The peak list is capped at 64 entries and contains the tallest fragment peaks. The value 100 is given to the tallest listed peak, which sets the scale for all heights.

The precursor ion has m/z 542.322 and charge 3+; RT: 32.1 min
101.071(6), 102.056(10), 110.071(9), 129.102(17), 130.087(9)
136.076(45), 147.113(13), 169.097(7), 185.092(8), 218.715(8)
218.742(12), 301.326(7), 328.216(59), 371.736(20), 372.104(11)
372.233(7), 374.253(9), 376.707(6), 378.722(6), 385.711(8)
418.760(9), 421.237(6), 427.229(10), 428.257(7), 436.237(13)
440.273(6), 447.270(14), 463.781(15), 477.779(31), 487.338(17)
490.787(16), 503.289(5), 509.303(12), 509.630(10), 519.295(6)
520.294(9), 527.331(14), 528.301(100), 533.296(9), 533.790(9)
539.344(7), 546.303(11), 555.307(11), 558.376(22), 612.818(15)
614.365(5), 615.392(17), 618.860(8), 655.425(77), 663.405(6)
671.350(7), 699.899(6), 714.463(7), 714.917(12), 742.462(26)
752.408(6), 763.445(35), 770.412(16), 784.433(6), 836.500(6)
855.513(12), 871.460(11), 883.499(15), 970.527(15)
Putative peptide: VPQRTTSISPALARK 0.99
Formula: C70H125N23O21 | Bond coverage: 9 of 14 | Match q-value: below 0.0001 | Protein match: Traf2 and NCK-interacting protein kinase (Tnik, P83510) | Protein positions: 643-657 | Residues the ladder does not order: Q3-S7, A13-R14
Marked peaks: 655.425 is y6, 328.216 is y6 2+, 763.445 is y14 2+, 742.462 is y7, 558.376 is y5, 371.736 is y7 2+, 487.338 is y4, 129.102 is y1-H2O, 770.412 is b7, 883.499 is b8, 970.527 is b9, 147.113 is y1, 509.303 is y14 3+, 714.917 is y13 2+, 130.087 is y1-NH3, 374.253 is y3, 385.711 is b7 2+, 671.350 is internal-PQRTTS, 752.408 is b7-H2O, 101.071 is imm(Q), 376.707 is b7-H2O 2+

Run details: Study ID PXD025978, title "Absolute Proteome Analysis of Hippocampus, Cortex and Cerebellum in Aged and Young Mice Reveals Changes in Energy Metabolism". Organism: Mus musculus. Label-free total protein approach proteomics comparing young (1 month) and aged (22 month) mouse brains. Hippocampus, frontal cortex and cerebellum from five animals per age group were analysed to assess age-related changes in energy metabolism and neurotransmission proteins. The sample: strain: C57BL/10J; extract: SDS lysate, MED FASP LysC and trypsin digest. Peptides were produced with trypsin as the protease. Mass spectrometer Q Exactive HF, fragmentation HCD.